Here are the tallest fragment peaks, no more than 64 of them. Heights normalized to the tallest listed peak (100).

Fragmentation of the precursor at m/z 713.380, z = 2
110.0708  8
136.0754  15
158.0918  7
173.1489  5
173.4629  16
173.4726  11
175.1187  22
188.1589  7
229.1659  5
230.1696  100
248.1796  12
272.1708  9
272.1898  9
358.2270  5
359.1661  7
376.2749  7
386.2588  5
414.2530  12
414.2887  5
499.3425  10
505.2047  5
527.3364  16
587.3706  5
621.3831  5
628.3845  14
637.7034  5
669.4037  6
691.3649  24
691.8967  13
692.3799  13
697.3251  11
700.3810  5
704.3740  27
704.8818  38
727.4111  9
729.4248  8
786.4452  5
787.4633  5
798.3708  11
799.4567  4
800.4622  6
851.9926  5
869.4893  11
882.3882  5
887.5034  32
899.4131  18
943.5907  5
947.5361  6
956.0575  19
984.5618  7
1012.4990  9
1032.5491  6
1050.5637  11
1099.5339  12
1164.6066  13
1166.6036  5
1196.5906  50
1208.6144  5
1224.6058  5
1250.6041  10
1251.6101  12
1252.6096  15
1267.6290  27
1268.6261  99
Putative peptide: [+229.1629]-PSITTGTYNSR [99%]
Share of listed intensity explained: 47%; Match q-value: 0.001; Observed mass: 1424.745 Da
Fragment matches: 230.1696: tag ion, 704.8818: prec-H2O 2+ iso1, 887.5034: b7, 704.3740: prec-H2O 2+, 175.1187: y1, 899.4131: y8, 527.3364: b3, 136.0754: imm. Y, 628.3845: b4, 1164.6066: b9, 414.2530: b2, 1099.5339: y10, 1050.5637: b8, 697.3251: y6, 869.4893: b7-H2O, 798.3708: y7, 499.3425: a3, 1012.4990: y9, 729.4248: b5, 158.0918: y1-NH3, 359.1661: y3-NH3, 1032.5491: b8-H2O, 386.2588: a2, 882.3882: y8-NH3, 786.4452: b6

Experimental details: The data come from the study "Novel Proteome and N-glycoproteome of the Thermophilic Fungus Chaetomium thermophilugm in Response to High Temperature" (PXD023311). Origin (species): Thermochaetoides thermophila. Sample details: strain: CGMCC 3.17990; material: mycelium; medium: CCM medium; time: 3 days growth; temperature: 30, 50 and 55 °C mixed in one TMT set; fraction: 1. The digestion used trypsin. Fragmentation was carried out by HCD, with Q Exactive Plus as the instrument.